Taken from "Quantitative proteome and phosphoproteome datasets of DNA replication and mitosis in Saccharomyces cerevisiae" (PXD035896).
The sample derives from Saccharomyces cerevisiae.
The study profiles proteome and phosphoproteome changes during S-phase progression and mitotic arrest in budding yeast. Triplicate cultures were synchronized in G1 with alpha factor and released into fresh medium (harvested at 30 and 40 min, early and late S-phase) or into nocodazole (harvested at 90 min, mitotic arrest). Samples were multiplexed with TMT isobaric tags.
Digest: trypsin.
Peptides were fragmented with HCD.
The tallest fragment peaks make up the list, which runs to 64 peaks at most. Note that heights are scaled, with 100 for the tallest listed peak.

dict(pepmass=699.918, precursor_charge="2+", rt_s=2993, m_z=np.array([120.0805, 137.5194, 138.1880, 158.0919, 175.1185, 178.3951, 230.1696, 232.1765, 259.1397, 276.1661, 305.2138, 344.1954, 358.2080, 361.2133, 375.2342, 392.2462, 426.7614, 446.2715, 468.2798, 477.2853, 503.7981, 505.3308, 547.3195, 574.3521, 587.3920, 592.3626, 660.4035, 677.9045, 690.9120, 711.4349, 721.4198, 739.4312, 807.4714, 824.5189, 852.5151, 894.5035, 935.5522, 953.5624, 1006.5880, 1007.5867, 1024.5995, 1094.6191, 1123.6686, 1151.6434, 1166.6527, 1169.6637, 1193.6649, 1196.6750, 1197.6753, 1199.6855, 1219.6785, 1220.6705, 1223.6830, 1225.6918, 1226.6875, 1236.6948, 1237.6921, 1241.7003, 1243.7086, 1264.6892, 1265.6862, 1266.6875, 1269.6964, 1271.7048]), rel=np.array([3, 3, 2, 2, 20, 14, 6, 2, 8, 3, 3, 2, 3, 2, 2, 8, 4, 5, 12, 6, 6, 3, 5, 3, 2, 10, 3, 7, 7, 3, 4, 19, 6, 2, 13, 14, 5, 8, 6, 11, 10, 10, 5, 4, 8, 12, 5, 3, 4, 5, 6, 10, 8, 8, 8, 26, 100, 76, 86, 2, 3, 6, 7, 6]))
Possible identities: {"(tmtpro)-SLSFLTAVTR": "almost certain, 99%"}
Calculated monoisotopic mass: 1397.8203 Da
Explained intensity: 29%
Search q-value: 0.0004
Species: Saccharomyces cerevisiae
Order taken from the database: none
Annotation: {"175.1185": "y1", "276.1661": "y2", "375.2342": "y3", "446.2715": "y4", "547.3195": "y5", "660.4035": "y6", "807.4714": "y7", "894.5035": "y8", "1007.5867": "y9", "392.2462": "b1", "505.3308": "b2", "592.3626": "b3", "739.4312": "b4", "852.5151": "b5", "953.5624": "b6", "1024.5995": "b7", "1123.6686": "b8", "158.0919": "y1-NH3", "259.1397": "y2-NH3", "358.2080": "y3-NH3", "574.3521": "b3-H2O", "721.4198": "b4-H2O", "935.5522": "b6-H2O", "1006.5880": "b7-H2O", "711.4349": "a4", "824.5189": "a5", "690.9120": "precursor-H2O++", "120.0805": "Imm-F", "305.2138": "whole tag"}